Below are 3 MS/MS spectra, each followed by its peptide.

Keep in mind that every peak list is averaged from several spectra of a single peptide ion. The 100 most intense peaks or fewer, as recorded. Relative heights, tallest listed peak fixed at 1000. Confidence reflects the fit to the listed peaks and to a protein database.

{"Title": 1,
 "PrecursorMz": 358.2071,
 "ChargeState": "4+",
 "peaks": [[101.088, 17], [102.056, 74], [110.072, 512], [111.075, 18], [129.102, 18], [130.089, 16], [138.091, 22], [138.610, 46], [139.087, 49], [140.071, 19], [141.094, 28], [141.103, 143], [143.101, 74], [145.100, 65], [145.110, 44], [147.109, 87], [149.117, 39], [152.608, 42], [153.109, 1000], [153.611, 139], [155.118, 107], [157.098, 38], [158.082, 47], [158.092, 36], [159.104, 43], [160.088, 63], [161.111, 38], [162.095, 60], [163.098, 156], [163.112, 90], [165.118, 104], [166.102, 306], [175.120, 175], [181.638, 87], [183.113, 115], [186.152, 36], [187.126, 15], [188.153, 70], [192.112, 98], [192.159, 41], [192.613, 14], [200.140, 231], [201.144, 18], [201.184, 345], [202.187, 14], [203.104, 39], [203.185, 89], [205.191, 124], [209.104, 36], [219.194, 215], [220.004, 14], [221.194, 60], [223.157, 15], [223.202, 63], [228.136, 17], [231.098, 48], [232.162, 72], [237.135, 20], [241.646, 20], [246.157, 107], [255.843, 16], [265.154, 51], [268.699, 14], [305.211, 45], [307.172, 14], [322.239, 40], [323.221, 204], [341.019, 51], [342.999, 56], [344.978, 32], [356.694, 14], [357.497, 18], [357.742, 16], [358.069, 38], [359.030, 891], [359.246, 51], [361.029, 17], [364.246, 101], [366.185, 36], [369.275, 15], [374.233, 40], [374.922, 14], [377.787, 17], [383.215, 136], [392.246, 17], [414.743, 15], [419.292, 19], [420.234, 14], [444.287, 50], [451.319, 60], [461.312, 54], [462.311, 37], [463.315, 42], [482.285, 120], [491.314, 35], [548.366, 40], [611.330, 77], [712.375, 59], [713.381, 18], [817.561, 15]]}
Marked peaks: 175.120 y1+ +R, 246.157 y2+ +A, 383.215 y3+ +H, 192.112 y3++, 482.285 y4+ +V, 241.646 y4++, 611.330 y5+ +E, 712.375 y6+ +T, 158.092 y1-NH3+, 102.056 imm. E, 110.072 imm. H, 305.211 tag ion, 111.075 imm. H 13C, 192.613 y3++ 13C, 713.381 y6+ 13C
Likeliest peptide: [+304.2054]-NISVTEVHAR, 99%
Modifications: an iTRAQ 8-plex tag on the N-terminus
Theoretical neutral mass: 1428.7992 Da

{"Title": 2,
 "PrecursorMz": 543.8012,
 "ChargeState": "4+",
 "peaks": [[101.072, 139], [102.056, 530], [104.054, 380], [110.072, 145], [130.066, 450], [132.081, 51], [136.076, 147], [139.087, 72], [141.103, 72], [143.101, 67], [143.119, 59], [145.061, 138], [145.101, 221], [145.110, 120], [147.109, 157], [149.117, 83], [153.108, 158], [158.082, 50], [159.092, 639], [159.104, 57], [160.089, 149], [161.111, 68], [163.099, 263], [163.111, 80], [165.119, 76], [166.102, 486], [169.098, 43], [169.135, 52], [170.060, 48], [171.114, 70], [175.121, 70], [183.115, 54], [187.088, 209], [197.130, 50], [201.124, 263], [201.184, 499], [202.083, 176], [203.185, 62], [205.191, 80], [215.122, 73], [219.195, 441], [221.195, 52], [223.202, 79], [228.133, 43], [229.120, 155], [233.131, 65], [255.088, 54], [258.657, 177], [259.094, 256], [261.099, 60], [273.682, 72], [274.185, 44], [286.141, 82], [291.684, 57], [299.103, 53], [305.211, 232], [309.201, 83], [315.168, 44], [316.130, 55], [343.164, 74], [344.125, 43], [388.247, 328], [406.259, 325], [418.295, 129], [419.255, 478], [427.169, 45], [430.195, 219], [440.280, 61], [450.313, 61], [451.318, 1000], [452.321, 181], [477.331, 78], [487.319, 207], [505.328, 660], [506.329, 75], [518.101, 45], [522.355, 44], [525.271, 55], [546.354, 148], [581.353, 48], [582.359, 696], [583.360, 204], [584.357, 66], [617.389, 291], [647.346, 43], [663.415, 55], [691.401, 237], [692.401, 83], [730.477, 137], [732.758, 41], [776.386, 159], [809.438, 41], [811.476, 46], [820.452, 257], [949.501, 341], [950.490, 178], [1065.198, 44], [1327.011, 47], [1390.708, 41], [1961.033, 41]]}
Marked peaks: 451.318 y1+ +K[+304.2054], 582.359 y2+ +M, 291.684 y2++, 406.259 b1+ +[+304.2054]-T, 505.328 b2+ +V, 691.401 b3+ +W, 820.452 b4+ +E, 949.501 b5+ +E, 487.319 b2-H2O+, 477.331 a2+, 663.415 a3+, 202.083 SGG internal, 228.133 GGL internal, 286.141 GLD internal, 315.168 SGGL internal, 343.164 GGLD internal, 102.056 imm. E, 104.054 imm. M, 159.092 imm. W, 305.211 tag ion, 452.321 y1+ 13C, 506.329 b2+ 13C, 583.360 y2+ 13C, 584.357 y2+ 13C2, 692.401 b3+ 13C, 950.490 b5+ 13C
Likeliest peptide: [+304.2054]-TVWEEVSGGLDIMK[+304.2054], 99%
Modifications: an iTRAQ 8-plex tag on the N-terminus and an iTRAQ 8-plex tag on K14
Theoretical neutral mass: 2171.1758 Da

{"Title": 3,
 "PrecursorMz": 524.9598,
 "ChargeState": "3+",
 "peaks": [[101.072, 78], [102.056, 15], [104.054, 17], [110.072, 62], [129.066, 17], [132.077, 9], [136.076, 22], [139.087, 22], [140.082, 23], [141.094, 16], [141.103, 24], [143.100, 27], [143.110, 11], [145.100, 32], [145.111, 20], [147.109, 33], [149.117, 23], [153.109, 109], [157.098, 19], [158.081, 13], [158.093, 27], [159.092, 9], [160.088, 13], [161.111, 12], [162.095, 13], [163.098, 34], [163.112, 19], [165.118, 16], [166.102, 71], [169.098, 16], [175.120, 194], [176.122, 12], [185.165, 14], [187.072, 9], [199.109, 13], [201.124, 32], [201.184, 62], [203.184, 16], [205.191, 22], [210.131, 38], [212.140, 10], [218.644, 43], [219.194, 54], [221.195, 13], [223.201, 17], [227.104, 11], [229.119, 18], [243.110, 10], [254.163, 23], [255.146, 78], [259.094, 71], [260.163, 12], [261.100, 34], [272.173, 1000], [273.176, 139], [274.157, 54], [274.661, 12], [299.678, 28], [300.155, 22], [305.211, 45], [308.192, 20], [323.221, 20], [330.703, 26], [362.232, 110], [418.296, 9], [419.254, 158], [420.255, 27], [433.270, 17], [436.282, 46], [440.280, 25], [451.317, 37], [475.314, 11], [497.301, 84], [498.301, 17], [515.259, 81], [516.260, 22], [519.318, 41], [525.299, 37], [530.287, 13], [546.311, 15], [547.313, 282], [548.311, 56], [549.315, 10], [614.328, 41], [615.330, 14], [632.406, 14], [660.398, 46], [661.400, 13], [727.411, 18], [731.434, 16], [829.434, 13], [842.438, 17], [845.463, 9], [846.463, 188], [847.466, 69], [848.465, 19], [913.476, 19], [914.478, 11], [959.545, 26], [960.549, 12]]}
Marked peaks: 175.120 y1+ +R, 272.173 y2+ +P, 515.259 y5+ +GAD, 614.328 y6+ +V, 727.411 y7+ +L, 842.438 y8+ +D, 913.476 y9+ +A, 419.254 b1+ +[+304.2054]-N, 547.313 b2+ +Q, 660.398 b3+ +I, 731.434 b4+ +A, 846.463 b5+ +D, 959.545 b6+ +L, 158.093 y1-NH3+, 254.163 y2-H2O+, 255.146 y2-NH3+, 530.287 b2-NH3+, 829.434 b5-NH3+, 519.318 a2+, 632.406 a3+, 129.066 GA internal, 157.098 VG internal, 187.072 AD internal, 201.124 DL-CO internal, 229.119 DL internal, 300.155 IAD internal, 101.072 imm. Q, 305.211 tag ion, 176.122 y1+ 13C, 273.176 y2+ 13C, 420.255 b1+ 13C, 516.260 y5+ 13C, 548.311 b2+ 13C, 549.315 b2+ 13C2, 615.330 y6+ 13C, 661.400 b3+ 13C, 847.466 b5+ 13C, 848.465 b5+ 13C2, 914.478 y9+ 13C, 960.549 b6+ 13C
Likeliest peptide: [+304.2054]-NQIADLVGADPR, 99%
Modifications: an iTRAQ 8-plex tag on the N-terminus
Theoretical neutral mass: 1571.8574 Da

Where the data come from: Sample from Escherichia coli. Fragmented using HCD.